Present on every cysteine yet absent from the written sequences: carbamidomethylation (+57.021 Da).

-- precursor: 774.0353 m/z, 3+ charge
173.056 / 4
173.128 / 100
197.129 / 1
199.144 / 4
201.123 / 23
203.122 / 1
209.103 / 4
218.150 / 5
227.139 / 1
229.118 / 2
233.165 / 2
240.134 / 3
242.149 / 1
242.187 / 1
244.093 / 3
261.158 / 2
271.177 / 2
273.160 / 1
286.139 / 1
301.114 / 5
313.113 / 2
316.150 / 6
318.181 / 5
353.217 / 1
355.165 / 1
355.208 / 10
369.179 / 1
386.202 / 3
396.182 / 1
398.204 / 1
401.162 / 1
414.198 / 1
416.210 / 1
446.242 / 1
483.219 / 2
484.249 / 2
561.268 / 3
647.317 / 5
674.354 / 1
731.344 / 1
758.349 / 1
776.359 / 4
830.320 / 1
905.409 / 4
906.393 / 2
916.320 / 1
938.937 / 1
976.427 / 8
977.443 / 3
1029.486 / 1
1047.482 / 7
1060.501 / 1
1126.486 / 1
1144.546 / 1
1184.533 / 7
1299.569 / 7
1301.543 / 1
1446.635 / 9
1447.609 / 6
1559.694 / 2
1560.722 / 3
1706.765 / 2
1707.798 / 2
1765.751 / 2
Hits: {"SLDGAGLFLFDHAAEEYEHAK": "99%"}
PTMs: none | Calculated monoisotopic mass: 2319.0808 Da | Mass error: +1.4 ppm | Share of listed intensity explained: 83% | Cleavages seen: 16 of 20 | From protein: Bacterial non-heme ferritin (ftnA, P52093) | Protein's organism: Helicobacter pylori | Specificity: one end was not made by the enzyme
Peaks accounted for:
y2	218.150
y3	355.208
y4	484.249
y5	647.317
y6	776.359
y7	905.409
y8	976.427
y9	1047.482
y10	1184.533
y11	1299.569
y12	1446.635
y13	1559.694
y14	1706.765
y16 2+	938.937
y19 2+	1060.501
b2	201.123
b3	316.150
y6-H2O	758.349
y9-H2O	1029.486
b4-H2O	355.165
b6-H2O	483.219
a2	173.128
internal DG	173.056
internal HA	209.103
internal LD	229.118
internal LF-CO	233.165
internal AGL	242.149
internal DGA	244.093
internal LF	261.158
internal LDG	286.139
internal DGAG	301.114
internal GLF	318.181
internal AAEE	401.162
y8 isotope	977.443
y13 isotope	1560.722

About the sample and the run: Sample conditions: organism: Helicobacter pylori. Enzyme: trypsin.